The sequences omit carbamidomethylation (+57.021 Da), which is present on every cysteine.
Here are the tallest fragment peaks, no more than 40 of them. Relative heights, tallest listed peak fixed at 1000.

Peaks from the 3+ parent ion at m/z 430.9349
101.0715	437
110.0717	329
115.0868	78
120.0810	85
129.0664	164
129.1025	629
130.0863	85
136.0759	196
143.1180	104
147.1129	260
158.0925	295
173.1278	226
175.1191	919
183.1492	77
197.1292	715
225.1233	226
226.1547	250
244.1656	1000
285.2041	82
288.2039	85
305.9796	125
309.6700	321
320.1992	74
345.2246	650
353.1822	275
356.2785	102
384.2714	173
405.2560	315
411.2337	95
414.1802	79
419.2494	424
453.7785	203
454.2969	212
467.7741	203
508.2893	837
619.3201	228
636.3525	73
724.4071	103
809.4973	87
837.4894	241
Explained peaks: 129.1025 y1-H2O | 130.0863 y1-NH3 | 147.1129 y1 | 226.1547 y2-H2O | 244.1656 y2 | 285.2041 b2 | 356.2785 a3 | 384.2714 b3 | 419.2494 b8++ | 454.2969 y4 | 467.7741 b9++ | 724.4071 b7 | 809.4973 a8 | 837.4894 b8
Proposed sequence: RKVPGEGLPLPK, confident
Modifications: none; Calculated mass: 1289.7820 Da; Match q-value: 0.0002; Protein match: DnaJ homolog subfamily B member 1 (DNAJB1, P25685); Residues: 295-306; Neutral mass: 1289.783 Da; Residues whose order the peaks leave open: R1-K2, P4-G7

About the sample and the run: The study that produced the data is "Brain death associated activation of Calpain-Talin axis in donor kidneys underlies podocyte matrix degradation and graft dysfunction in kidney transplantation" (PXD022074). Sampled organism(s): Homo sapiens. Recorded for this sample: run type: fraction series; material: kidney cortex biopsy, pooled; fraction: gel slice 16. Enzyme used for proteolysis: trypsin. What were the spectra measured on? Q Exactive HF.